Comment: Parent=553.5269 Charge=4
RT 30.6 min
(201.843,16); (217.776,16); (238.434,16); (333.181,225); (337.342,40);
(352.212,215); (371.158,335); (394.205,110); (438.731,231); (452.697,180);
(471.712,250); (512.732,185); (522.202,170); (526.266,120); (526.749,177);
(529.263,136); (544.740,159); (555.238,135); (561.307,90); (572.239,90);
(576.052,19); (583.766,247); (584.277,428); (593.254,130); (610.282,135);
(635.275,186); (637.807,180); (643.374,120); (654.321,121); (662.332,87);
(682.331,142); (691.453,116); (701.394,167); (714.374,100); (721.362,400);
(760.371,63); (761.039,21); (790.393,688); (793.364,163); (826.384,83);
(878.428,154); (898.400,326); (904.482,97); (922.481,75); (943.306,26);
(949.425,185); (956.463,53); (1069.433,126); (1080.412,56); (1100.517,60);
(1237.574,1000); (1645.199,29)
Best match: HHNAYTTNLNAAIAGTDLEGK
Certainty: 0.90
PTMs: none; Formula: C94H147N29O33; Monoisotopic mass: 2210.0716 Da; Mass error: +3.1 ppm; Intensity explained: 33%; Bond coverage: 6 of 20; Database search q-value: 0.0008; Observed mass: 2210.078 Da
Fragment matches:
- y3, 333.181
- y6, 662.332
- y8, 790.393
- b9++, 526.749
- b10++, 583.766
- b11, 1237.574
- b3-H2O, 371.158
- b11-H2O++, 610.282

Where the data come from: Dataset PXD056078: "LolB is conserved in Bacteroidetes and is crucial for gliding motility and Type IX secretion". organism=Flavobacterium johnsoniae. Protease used: trypsin. For these measurements the instrument was timsTOF Pro.